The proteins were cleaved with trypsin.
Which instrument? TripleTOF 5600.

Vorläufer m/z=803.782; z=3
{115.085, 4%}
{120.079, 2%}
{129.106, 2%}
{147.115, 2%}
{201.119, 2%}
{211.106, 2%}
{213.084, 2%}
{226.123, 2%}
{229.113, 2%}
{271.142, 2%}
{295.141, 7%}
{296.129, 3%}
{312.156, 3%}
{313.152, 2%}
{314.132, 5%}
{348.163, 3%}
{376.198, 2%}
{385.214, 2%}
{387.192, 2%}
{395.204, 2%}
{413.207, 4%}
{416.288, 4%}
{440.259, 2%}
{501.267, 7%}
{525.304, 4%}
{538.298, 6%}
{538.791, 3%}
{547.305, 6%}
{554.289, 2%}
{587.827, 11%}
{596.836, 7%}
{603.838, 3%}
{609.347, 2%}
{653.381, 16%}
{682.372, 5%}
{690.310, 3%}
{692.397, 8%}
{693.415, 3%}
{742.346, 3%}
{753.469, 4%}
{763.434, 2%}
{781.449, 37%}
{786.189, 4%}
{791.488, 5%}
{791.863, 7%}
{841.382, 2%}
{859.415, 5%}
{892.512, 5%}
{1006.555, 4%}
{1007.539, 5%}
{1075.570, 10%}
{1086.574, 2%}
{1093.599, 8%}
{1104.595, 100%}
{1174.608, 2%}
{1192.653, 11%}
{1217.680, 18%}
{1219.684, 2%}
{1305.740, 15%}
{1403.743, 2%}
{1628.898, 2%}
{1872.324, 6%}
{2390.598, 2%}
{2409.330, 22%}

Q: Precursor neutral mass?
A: It comes to 2408.324 Da, via (m/z − 1.00728) × 3.

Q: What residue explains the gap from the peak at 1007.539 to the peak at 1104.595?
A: Between the peaks lies a gap of 97.056, matching proline (P), for which the residue mass is 97.053.

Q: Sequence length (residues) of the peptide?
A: It contains 22 residues.

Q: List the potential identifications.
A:
1. KPVDIEVPQSVLPDTVFEAVVK - 99%

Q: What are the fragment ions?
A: 120.079 (imm F), 147.115 (y1), 295.141 (int PQS-18), 312.156 (int PVD), 313.152 (int PQS), 413.207 (int PDTV), 416.288 (y4), 525.304 (int PQSVL), 538.298 (b10-18^2+), 538.791 (b10-17^2+), 547.305 (b10^2+), 587.827 (b11-18^2+), 596.836 (b11^2+), 609.347 (y11^2+), 653.381 (b12^2+), 682.372 (b6), 692.397 (y6), 763.434 (b7-18), 781.449 (b7), 892.512 (y8), 1006.555 (b9), 1007.539 (y9), 1075.570 (b10-18), 1086.574 (y10-18), 1093.599 (b10), 1104.595 (y10), 1192.653 (b11), 1217.680 (y11), 1305.740 (b12), 1628.898 (y15), 2409.330 (precursor)

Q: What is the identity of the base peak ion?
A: You are looking at y10 at m/z 1104.595, which corresponds to the last 10 residues (PDTVFEAVVK), charge 1+.

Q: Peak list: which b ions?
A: b6, b7, b9, b10, b11 and b12.